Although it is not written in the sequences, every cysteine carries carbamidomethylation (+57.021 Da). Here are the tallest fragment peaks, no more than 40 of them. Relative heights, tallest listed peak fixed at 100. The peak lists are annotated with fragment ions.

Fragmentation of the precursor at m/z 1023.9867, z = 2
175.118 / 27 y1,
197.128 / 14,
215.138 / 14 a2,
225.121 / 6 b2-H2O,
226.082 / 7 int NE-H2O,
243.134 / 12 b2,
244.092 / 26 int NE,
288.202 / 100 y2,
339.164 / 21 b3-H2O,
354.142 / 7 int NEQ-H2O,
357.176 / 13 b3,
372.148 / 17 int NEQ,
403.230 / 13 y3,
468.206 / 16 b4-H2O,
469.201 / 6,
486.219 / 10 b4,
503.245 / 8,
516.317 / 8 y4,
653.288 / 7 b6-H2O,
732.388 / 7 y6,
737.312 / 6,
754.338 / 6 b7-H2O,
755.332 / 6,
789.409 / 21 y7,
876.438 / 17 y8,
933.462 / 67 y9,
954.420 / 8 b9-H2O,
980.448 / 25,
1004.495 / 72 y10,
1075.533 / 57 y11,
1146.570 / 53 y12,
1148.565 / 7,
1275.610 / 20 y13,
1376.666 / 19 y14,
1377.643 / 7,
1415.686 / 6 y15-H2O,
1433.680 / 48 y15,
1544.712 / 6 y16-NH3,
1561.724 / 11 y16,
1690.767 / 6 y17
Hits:
* EINEQGTEAAAGSGSEIDIR (99%)
Mods: none
Chemical formula: C82H135N25O36
Precursor error: +4.2 ppm
Matched intensity: 90%
Taxon: Homo sapiens
Cleavage: one end was not made by the enzyme
Order taken from the database: E1-I2, S15-E16

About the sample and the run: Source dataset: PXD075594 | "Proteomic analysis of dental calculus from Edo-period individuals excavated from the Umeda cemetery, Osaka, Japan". Sample: Homo sapiens. Sample conditions: material: dental calculus (archaeological). Digestion of the proteins employed trypsin. Data were collected with HCD fragmentation on Q Exactive Plus.